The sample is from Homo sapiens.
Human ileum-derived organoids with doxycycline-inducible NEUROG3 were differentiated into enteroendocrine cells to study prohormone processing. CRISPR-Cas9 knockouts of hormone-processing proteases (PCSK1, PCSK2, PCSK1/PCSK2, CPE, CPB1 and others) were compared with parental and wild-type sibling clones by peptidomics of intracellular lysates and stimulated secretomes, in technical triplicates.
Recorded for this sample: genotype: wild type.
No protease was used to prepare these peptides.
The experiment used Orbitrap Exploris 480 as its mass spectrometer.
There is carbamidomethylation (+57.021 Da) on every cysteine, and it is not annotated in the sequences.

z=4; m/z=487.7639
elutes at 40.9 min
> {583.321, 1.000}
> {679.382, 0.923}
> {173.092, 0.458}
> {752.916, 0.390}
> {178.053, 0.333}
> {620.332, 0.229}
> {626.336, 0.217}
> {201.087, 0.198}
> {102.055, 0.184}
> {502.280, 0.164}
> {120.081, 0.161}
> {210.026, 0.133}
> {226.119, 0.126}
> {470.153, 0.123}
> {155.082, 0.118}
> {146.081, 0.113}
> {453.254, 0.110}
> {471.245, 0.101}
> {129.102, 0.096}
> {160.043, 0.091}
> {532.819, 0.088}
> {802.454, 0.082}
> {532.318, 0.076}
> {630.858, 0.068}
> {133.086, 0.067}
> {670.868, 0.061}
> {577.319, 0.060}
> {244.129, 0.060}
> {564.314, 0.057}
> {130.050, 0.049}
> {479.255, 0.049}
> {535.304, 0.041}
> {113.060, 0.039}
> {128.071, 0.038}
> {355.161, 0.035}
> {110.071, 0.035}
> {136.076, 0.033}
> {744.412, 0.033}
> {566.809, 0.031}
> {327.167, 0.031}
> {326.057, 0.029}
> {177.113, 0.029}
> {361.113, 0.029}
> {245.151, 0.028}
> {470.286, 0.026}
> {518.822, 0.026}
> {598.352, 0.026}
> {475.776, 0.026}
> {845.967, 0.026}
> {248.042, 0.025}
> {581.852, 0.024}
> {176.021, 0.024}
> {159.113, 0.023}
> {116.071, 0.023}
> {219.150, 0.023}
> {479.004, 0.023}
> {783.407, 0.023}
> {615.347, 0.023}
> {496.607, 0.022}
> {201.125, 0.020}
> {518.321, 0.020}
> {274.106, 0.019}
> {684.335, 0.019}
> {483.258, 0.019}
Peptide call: AEGSVFPKVRITASRDSQ (prob. 0.90)
Modifications: none
Calculated monoisotopic mass: 1947.0174 Da
Error: +4.7 ppm
Share of listed intensity explained: 65%
Cleavages seen: 8 of 17
Protein's organism: Homo sapiens
Observed mass: 1947.026 Da
Fragment ions:
566.809  y(10)++
630.858  y(11)++
679.382  y(12)++
453.254  y(12)+++
752.916  y(13)++
502.280  y(13)+++
802.454  y(14)++
535.304  y(14)+++
845.967  y(15)++
564.314  y(15)+++
583.321  y(16)+++
626.336  y(17)+++
201.087  b(2)
130.050  y(1)-NH3
670.868  y(12)-NH3++
173.092  a(2)
483.258  parent-H2O++++
226.119  int. GSV-H2O
244.129  int. GSV
274.106  int. EGS
102.055  E immonium
120.081  F immonium